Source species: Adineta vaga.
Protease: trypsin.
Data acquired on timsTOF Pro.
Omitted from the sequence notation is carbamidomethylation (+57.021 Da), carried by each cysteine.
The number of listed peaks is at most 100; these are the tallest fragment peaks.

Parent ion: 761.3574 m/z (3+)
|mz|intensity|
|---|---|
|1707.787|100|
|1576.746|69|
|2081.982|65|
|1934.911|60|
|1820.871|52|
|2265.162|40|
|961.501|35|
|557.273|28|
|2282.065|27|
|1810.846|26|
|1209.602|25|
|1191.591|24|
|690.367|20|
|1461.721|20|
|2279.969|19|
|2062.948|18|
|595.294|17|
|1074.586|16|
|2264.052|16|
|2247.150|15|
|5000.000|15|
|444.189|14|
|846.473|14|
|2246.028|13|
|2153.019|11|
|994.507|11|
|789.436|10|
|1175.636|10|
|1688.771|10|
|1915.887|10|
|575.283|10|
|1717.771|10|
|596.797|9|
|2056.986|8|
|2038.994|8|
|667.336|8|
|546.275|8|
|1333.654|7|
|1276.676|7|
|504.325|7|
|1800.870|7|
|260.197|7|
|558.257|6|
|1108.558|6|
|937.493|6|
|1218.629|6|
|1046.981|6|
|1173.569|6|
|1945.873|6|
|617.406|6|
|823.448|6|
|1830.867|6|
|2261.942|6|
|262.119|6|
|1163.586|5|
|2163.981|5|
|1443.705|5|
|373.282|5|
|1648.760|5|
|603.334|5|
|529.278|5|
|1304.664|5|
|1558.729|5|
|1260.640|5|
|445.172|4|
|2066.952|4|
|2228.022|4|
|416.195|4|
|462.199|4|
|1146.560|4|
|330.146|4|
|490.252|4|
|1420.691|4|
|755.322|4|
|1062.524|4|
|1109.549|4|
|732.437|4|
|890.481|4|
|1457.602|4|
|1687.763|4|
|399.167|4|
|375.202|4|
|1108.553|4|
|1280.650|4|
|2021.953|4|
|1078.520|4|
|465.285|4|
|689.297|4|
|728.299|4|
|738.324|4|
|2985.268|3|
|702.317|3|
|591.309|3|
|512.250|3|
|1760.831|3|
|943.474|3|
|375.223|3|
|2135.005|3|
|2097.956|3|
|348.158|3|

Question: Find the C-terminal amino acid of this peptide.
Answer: Lysine, i.e. K.

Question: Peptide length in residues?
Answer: Peptide length = 20 residues.

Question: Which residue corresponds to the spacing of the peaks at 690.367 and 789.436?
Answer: A residue mass of 99.068, that of valine (V), matches the observed gap of 99.069.

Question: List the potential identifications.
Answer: EAFNLMDQDRDGTVSLDDLK
Probability correct: 99%
Could also be: n/a

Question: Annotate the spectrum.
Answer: y2 260.197; internal-FN 262.119; b3-18 330.146; b3 348.158; internal-FNL 375.202; y3 375.223; b4-18 444.189; b4-17 445.172; b4 462.199; y4 490.252; b5-18 557.273; b5-17 558.257; b5 575.283; y5 603.334; y12^2 667.336; b6-17 689.297; y6 690.367; y7 789.436; y8 890.481; y10 1062.524; y11 1218.629; y12 1333.654; y13-18 1443.705; y13 1461.721; y14-18 1558.729; y14 1576.746; y15 1707.787; y16 1820.871; y17 1934.911; y18 2081.982; y19-18 2135.005; y19 2153.019; precursor 2282.065

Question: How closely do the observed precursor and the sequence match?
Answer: Error in ppm: -1.3 (calculated m/z 761.3584).

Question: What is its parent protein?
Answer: EF-hand domain-containing protein (EDS130_LOCUS16871, A0A815PJH3, Adineta ricciae), residues 31 to 50 (shared; other genes: 5).

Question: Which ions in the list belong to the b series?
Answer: b3, b4 and b5.

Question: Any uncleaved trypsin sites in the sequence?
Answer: The chain stayed uncut after R10, which makes 1.